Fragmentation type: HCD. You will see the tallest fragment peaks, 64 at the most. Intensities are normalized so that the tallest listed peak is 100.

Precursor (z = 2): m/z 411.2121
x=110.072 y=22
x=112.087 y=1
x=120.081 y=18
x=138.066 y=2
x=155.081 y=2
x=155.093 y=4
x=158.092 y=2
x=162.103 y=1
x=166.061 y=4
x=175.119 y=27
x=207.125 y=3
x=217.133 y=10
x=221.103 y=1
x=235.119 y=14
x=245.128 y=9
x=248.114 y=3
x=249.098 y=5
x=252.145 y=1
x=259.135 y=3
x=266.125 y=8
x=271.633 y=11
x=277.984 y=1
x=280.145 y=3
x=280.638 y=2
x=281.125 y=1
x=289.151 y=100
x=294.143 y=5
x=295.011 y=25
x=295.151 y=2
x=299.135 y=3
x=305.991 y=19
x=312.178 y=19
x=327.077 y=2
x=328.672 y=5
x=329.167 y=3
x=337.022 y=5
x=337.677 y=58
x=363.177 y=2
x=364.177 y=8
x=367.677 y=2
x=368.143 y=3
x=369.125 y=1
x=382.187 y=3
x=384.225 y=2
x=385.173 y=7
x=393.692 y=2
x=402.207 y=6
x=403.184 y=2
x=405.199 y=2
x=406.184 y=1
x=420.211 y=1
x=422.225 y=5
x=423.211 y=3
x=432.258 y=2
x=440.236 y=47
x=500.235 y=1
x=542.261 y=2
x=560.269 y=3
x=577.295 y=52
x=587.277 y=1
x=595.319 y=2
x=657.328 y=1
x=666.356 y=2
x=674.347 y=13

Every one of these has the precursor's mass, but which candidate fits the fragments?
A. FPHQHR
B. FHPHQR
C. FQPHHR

Answer: A
b and y ions matched to peaks: 9 for A, 5 for B and 4 for C.

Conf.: 0.98
Peak annotations: 289.15 (y4++), 337.68 (y5++), 577.30 (y4+), 440.24 (y3+), 175.12 (y1+), 110.07 (immonium H), 312.18 (y2+), 120.08 (immonium F), 235.12 (internal-PH), 674.35 (y5+), 217.13 (a2+), 245.13 (b2+), 266.13 (internal-HQ), 364.18 (b3-H2O+), 402.21 (p-H2O++), 422.23 (y3-H2O+), 560.27 (y4-NH3+), 329.17 (y5-NH3++), 423.21 (y3-NH3+), 382.19 (b3+), 207.13 (internal-PH-CO), 363.18 (internal-PHQ), 158.09 (y1-NH3+), 295.15 (y2-NH3+), 403.18 (internal-HQH), 280.64 (y4-NH3++), 112.09 (immonium R-NH3), 500.24 (internal-PHQH)